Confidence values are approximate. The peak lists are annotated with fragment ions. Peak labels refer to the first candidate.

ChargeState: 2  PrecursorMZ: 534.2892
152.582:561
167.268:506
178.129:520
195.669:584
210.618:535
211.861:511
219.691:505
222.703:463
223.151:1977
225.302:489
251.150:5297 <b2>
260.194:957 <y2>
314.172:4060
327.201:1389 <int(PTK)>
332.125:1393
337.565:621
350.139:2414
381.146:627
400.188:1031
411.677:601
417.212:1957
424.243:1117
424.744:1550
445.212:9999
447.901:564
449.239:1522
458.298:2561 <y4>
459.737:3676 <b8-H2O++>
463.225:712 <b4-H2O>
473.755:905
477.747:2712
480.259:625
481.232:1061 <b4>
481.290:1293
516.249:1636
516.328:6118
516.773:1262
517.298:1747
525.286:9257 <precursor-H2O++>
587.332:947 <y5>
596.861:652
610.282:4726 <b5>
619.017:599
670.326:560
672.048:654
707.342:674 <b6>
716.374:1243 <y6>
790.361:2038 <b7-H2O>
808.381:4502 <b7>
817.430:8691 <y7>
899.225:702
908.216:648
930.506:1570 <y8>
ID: HLTEEPTKL - 0.99
Molecular formula: C47H78N12O16
Monoisotopic mass: 1066.5659 Da
Precursor error: -1.9 ppm
Explained intensity: 48%
Cleavages seen: 7 of 8
Protein: Activity-dependent neuroprotector homeobox protein (ADNP, Q9H2P0)
Protein positions: 940-948
Stretches of unproven order: K8-L9

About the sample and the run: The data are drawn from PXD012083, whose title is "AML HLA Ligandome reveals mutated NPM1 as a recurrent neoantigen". The biological source of the sample is Homo sapiens. Note that the peptides were measured with no protease digestion. Precursor fragmentation: CID.